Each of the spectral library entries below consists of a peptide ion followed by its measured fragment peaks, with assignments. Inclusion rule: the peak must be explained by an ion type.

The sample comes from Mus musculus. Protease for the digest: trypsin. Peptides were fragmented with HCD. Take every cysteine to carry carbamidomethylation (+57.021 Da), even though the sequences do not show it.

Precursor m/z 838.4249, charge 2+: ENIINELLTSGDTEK
102.056 : 839 a1
129.102 : 2117 y1-18
130.086 : 838 y1-17
147.113 : 1124 y1
197.128 : 1104 int LT-18
215.139 : 4736 int LT
216.098 : 681 a2
226.082 : 3430 b2-18
243.134 : 3618 int EL
244.093 : 10000 b2
339.166 : 1208 b3-18
356.218 : 781 int ELL
357.176 : 4326 b3
377.202 : 771 y3
470.261 : 956 b4
636.283 : 2668 y6
695.339 : 719 b6-18
737.333 : 3750 y7
850.413 : 2627 y8
963.503 : 1947 y9
1188.568 : 820 y11-18
1189.567 : 908 y11-17
1206.583 : 2603 y11
1319.669 : 795 y12
Reliability: confident, 99%

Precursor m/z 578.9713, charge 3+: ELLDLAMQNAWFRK
101.071 : 1783 imm(Q)
102.055 : 3574 a1
104.053 : 2817 imm(M)
120.081 : 5093 imm(F)
129.102 : 6704 y1-18
130.087 : 4463 y1-17
147.113 : 4563 y1
157.134 : 1665 int LA-28
159.092 : 3171 imm(W)
175.090 : 2430 int AM-28
185.128 : 2156 int LA
201.124 : 7393 int LD-28
203.085 : 583 int AM
215.139 : 10000 a2
225.124 : 594 b2-18
229.118 : 8462 int LD
243.134 : 2101 b2
260.106 : 858 int MQ
300.155 : 3484 int DLA
338.207 : 682 b3-18
342.202 : 1923 int LLD
450.282 : 2159 y3
453.235 : 1382 b4-18
466.742 : 566 y7-17^2+
475.253 : 699 y7^2+
540.775 : 1281 y8^2+
576.292 : 1572 y9^2+
632.834 : 2026 y10^2+
636.362 : 4373 y4
707.400 : 3416 y5
821.445 : 4006 y6
932.467 : 553 y7-17
949.500 : 5063 y7
1080.537 : 2632 y8
1151.577 : 813 y9
1152.578 : 956 y9 isotope
Reliability: confident, 99%

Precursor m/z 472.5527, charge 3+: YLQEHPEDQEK
101.071 : 182 imm(Q)
102.055 : 378 imm(E)
110.072 : 2043 imm(H)
129.102 : 1863 y1-18
130.086 : 921 y1-17
136.076 : 10000 imm(Y)
147.113 : 1451 y1
227.103 : 165 int PE
230.113 : 169 int QE-28
240.098 : 424 int QE-18
242.150 : 368 int LQ
249.098 : 623 int EH-18
249.160 : 1833 a2
258.108 : 164 int QE
258.145 : 412 y2-18
267.109 : 454 int EH
342.129 : 401 int PED
373.171 : 374 y6^2+
377.156 : 449 int QEH-18
386.204 : 148 y3-18
387.187 : 501 y3-17
395.166 : 156 int QEH
404.213 : 122 y3
441.702 : 332 y7^2+
470.187 : 380 int PEDQ
508.251 : 396 int LQEH
519.241 : 540 y4
561.246 : 494 y9-18^2+
599.230 : 435 int PEDQE
626.793 : 350 y10^2+
648.282 : 178 y5
727.324 : 122 y6-18
745.337 : 2844 y6
864.387 : 124 y7-18
882.399 : 257 y7
1011.438 : 313 y8
Reliability: confident, 99%

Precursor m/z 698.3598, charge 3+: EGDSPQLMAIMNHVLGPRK
101.071 : 1102 imm(Q)
102.055 : 1041 a1
104.053 : 1317 imm(M)
110.072 : 2622 imm(H)
129.102 : 609 y1-18
169.061 : 2920 b2-18
175.071 : 1721 int DS-28
198.124 : 1310 int PQ-28
203.066 : 1490 int DS
203.085 : 1063 int MA
214.155 : 799 int QL-28
217.137 : 1085 int LM-28
226.118 : 10000 int PQ
242.150 : 721 int QL
245.132 : 1296 int LM
284.087 : 2993 b3-18
302.098 : 662 b3
316.169 : 2366 int LMA
339.202 : 3513 int PQL
371.119 : 2275 b4-18
400.266 : 957 y3
403.753 : 817 y7^2+
457.288 : 4292 y4
470.243 : 680 int PQLM
526.294 : 1193 y9^2+
541.280 : 894 int PQLMA
570.372 : 6089 y5
582.837 : 1130 y10^2+
596.231 : 719 b6-18
618.355 : 1919 y11^2+
669.440 : 3467 y6
683.875 : 2432 y12^2+
740.418 : 2308 y13^2+
795.936 : 1434 y14-17^2+
804.447 : 715 y14^2+
806.499 : 2441 y7
852.973 : 1355 y15^2+
920.542 : 3000 y8
1051.583 : 4006 y9
1164.667 : 1675 y10
1235.704 : 2178 y11
1366.745 : 1664 y12
1479.829 : 1078 y13
Reliability: confident, 99%